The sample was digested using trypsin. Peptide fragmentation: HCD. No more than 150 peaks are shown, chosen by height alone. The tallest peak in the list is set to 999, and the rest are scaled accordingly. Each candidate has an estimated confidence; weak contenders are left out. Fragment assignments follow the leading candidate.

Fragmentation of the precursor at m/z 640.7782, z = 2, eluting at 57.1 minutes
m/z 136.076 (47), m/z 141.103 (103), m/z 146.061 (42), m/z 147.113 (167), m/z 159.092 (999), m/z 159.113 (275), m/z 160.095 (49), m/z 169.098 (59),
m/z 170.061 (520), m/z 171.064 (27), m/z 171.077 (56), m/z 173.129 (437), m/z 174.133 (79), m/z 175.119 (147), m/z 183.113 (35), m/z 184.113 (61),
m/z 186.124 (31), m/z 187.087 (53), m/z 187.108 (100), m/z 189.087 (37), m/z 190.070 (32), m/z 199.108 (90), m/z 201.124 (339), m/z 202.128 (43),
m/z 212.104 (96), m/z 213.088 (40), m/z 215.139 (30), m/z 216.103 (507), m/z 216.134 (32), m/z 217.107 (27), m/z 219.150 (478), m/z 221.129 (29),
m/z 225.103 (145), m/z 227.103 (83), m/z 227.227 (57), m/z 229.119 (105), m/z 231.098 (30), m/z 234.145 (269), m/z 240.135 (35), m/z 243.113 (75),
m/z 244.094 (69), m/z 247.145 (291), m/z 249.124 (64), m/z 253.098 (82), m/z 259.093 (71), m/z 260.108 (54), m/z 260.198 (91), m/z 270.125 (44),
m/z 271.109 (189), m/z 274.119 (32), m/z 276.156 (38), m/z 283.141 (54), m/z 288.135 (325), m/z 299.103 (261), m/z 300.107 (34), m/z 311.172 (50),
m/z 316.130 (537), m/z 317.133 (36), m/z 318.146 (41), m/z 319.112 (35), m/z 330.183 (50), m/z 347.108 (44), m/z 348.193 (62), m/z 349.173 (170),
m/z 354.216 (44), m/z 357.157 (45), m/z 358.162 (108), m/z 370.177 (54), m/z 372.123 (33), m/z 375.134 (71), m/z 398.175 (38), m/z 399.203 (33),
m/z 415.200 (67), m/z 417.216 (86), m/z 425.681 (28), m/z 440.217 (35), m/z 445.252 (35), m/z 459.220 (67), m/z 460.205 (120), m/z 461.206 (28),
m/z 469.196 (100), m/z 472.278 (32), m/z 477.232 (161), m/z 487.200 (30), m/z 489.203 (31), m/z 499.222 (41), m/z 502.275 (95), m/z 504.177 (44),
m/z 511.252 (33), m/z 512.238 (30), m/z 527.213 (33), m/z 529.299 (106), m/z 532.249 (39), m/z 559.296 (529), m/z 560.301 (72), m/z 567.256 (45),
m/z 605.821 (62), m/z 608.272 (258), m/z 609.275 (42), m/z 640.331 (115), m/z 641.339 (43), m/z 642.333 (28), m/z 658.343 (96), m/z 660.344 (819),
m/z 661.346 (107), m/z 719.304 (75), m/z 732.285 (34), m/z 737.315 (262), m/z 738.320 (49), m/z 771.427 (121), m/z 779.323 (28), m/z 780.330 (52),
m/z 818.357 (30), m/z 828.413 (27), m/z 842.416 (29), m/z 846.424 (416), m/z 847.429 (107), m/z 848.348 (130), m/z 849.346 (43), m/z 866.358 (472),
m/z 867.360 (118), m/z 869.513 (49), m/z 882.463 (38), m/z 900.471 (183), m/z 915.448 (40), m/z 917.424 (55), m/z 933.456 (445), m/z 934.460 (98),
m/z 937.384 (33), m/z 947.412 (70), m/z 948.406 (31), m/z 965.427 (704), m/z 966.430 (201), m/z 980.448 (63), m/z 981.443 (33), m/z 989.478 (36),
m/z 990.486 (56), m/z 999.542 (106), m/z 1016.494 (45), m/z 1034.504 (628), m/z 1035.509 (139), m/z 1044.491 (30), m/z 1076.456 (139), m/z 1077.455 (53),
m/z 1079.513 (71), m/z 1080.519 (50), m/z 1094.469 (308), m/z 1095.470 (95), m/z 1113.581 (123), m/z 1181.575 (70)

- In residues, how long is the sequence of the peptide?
  Residue count: 10.

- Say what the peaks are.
  147.113: y1+; 234.145: y2+; 349.173: y3+; 477.232: y4+; 608.272: y5+; 737.315: y6+; 866.358: y7+; 965.427: y8+; 1094.469: y9+; 316.130: b2+; 415.200: b3+; 216.134: y2-H2O+; 459.220: y4-H2O+; 460.205: y4-NH3+; 719.304: y6-H2O+; 848.348: y7-H2O+; 947.412: y8-H2O+; 1076.456: y9-H2O+; 288.135: a2+; 358.162: internal EVE; 375.134: internal MQD; 489.203: internal VEEM; 504.177: internal EMQD; 159.092: W immonium; 160.095: W immonium iso1; 317.133: b2+ iso1; 461.206: y4-NH3+ iso1; 609.275: y5+ iso1; 738.320: y6+ iso1; 849.346: y7-H2O+ iso1; 867.360: y7+ iso1; 966.430: y8+ iso1; 1077.455: y9-H2O+ iso1; 1095.470: y9+ iso1

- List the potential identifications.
  WEVEEMQDSK - very strong

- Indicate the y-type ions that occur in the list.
  y1, y2, y3, y4, y5, y6, y7, y8 and y9.